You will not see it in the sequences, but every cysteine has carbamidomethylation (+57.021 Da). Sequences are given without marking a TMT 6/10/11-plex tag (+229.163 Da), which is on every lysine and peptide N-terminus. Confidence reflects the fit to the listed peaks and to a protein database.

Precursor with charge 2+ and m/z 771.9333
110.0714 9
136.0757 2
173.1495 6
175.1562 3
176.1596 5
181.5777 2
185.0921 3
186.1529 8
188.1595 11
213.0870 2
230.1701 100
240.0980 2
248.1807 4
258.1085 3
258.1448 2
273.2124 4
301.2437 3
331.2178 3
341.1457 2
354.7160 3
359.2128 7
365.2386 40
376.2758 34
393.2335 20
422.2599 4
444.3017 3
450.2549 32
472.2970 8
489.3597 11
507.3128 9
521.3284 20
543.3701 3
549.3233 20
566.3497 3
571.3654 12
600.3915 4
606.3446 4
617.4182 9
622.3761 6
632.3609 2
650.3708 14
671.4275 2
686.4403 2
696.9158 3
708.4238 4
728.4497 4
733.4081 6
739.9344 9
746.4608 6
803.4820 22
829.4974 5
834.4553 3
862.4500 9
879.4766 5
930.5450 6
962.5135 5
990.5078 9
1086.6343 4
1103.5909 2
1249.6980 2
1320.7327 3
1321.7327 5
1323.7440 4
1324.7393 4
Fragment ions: 376.28 (y1), 489.36 (y2), 617.42 (y3), 746.46 (y4), 393.23 (b1), 450.25 (b2), 549.32 (b3), 650.37 (b4), 600.39 (y3-NH3), 728.45 (y4-H2O), 829.50 (y5-CH4SO), 930.55 (y6-CH4SO), 1086.63 (y8-CH4SO), 632.36 (b4-H2O), 733.41 (b5-CH4SO), 862.45 (b6-CH4SO), 990.51 (b7-CH4SO), 1103.59 (b8-CH4SO), 365.24 (a1), 422.26 (a2), 521.33 (a3), 622.38 (a4), 739.93 (prec-CH4SO(2+)), 258.14 (GVT internal), 136.08 (imm Y), 230.17 (tag ion)
Top hit: YGVTM(+15.99)EQIK [99%]
Molecular formula: C63[13C]8H117N13[15N]2O20S; Mass error: -0.6 ppm; Cleavages seen: 8 of 8; Measured neutral mass: 1541.852 Da; Residues whose order the peaks leave open: none

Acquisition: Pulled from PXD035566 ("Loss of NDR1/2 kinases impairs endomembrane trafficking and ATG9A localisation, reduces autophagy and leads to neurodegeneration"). The sample was sourced from Mus musculus. Experimental condition: strain: C57BL/6J background; material: hippocampus; time: postnatal day 20; extract: total proteome (phospho-enrichment flow-through), high-pH reversed-phase fraction; tmt mix: 5 control and 5 Ndr1/2 double knockout hippocampi; fraction: high-pH fraction 4. The peptides result from digestion with trypsin. These are HCD spectra acquired on Orbitrap Eclipse.